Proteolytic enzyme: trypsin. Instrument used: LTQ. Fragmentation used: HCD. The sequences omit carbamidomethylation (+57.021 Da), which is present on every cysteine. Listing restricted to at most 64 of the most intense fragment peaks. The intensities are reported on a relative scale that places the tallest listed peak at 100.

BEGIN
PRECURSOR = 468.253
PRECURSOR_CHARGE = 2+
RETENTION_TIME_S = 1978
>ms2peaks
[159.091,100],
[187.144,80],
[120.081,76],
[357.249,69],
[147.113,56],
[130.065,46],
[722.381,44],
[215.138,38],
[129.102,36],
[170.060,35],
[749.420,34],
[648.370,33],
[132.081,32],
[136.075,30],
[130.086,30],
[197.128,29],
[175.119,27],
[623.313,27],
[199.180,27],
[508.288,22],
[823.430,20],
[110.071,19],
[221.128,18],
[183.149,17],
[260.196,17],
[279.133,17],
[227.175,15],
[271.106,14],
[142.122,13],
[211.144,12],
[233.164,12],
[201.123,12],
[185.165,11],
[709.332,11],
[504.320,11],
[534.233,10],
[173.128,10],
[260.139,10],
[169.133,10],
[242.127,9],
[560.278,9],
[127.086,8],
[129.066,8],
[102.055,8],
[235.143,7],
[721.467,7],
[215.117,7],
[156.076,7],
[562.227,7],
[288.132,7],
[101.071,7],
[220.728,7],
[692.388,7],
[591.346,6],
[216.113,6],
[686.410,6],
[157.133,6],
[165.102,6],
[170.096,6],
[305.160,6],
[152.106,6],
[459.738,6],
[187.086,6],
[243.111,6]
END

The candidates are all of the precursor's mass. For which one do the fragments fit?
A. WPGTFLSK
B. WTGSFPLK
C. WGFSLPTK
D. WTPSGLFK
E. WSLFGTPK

B.

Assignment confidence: 0.99
Ions assigned: [(147.11, "y1"), (260.20, "y2"), (357.25, "y3"), (504.32, "y4"), (591.35, "y5"), (648.37, "y6"), (749.42, "y7"), (288.13, "b2"), (129.10, "y1-H2O"), (130.09, "y1-NH3"), (260.14, "a2"), (459.74, "precursor-NH3^2"), (120.08, "F immonium"), (159.09, "W immonium")]